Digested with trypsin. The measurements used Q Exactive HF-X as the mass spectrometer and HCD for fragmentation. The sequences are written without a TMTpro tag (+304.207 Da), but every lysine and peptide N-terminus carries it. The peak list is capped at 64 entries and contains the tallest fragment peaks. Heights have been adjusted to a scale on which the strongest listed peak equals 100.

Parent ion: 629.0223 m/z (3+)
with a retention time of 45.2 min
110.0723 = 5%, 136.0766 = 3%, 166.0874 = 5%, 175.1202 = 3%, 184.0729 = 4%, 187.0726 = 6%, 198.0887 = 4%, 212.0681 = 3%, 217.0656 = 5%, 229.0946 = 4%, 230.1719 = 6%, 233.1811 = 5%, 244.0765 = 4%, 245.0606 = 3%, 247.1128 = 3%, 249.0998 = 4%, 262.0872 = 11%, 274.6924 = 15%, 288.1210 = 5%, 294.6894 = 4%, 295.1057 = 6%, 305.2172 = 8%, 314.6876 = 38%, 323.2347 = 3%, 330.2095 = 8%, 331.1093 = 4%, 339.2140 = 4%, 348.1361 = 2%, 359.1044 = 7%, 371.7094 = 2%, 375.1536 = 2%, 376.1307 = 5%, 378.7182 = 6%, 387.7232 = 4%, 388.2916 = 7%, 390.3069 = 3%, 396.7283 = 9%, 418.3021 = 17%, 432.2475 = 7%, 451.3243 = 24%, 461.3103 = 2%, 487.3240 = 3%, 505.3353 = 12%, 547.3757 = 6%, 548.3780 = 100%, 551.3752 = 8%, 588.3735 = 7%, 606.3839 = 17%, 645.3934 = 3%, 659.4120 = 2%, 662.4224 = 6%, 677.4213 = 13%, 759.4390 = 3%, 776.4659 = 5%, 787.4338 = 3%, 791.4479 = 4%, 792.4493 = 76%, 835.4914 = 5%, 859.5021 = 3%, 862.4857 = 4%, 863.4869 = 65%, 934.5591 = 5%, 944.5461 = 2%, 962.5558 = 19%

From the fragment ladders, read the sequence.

Precursor m/z 629.0223 at 3+ works out to 1884.045 Da neutral mass.

From a start of water plus a proton (19.018), the y ions read from the C-terminal end:
y1 451.3243: +432.3065 = K(+304.21)
y2 548.3780: +97.0537 = P
y3 662.4224: +114.0444 = N
y4 776.4659: +114.0435 = N
Taking the last y ion from MH+ leaves 1108.59 = residues not identified by this step

b series, reading in from the N-terminus, initial value a proton (1.007):
b1 418.3021: +417.2948 = L/I with the terminal +304.21
b2 505.3353: +87.0332 = S
b3 606.3839: +101.0486 = T
b4 677.4213: +71.0374 = A
b5 792.4493: +115.0280 = D
b6 863.4869: +71.0376 = A
b7 962.5558: +99.0689 = V

b 962.5558 plus y 776.4659 differs from the neutral mass plus two protons by 147.04 = M(+15.99)

Answer: the peptide is LSTADAVM[Oxidation]NNPK, with calculated mass 1884.027 Da. The steps do not tell L from I, so the letters chosen there are not shown by the ladders.

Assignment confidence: confident
Annotated peaks: 187.07 int(AD), 229.09 int(NN), 247.11 int(VM[Oxidation]), 262.09 int(M[Oxidation]N), 274.69 y2²⁺, 288.12 int(TAD), 305.22 cleaved tag, 375.15 int(STAD), 376.13 int(M[Oxidation]NN), 390.31 a1, 418.30 b1, 451.32 y1, 487.32 b2-H2O, 505.34 b2, 548.38 y2, 588.37 b3-H2O, 606.38 b3, 645.39 y3-NH3, 659.41 b4-H2O, 662.42 y3, 677.42 b4, 759.44 y4-NH3, 776.47 y4, 792.45 b5, 835.49 a6, 859.50 y5-CH4SO, 863.49 b6, 934.56 a7, 944.55 b7-H2O, 962.56 b7